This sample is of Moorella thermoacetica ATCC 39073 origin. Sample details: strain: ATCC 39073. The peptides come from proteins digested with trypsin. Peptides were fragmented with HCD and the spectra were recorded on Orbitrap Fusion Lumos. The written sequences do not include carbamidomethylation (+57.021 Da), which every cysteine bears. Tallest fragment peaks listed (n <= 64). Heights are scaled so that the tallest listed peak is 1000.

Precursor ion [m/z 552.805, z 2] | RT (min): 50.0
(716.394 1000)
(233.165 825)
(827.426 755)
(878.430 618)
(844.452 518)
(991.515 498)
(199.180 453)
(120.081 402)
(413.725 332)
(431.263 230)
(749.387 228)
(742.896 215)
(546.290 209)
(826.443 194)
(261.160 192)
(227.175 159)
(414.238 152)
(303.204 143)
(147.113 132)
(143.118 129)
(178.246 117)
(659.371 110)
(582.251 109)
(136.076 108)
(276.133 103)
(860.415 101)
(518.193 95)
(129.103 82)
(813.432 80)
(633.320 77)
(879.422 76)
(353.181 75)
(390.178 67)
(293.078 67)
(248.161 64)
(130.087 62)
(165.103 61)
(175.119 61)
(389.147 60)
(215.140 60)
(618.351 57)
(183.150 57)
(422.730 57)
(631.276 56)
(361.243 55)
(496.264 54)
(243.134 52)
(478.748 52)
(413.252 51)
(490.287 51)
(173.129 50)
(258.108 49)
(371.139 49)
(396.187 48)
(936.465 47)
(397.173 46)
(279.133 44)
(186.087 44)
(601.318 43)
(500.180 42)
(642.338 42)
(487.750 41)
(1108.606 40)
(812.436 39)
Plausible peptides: {"LFQGLDQGVK": "99%"}
Elemental formula: C50H81N13O15
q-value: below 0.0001
Ion assignments:
ion	m/z
imm(F)	120.081
y1-H2O	129.103
y1-NH3	130.087
y1	147.113
internal-QG	186.087
a2	233.165
b2	261.160
internal-FQ	276.133
y3	303.204
y4-H2O	413.252
y8-H2O 2+	413.725
y4-NH3	414.238
y8 2+	422.730
y4	431.263
y9-NH3 2+	487.750
y9 2+	496.264
y5	546.290
y6-NH3	642.338
y6	659.371
y7	716.394
y8-H2O	826.443
y8-NH3	827.426
y8	844.452
y9	991.515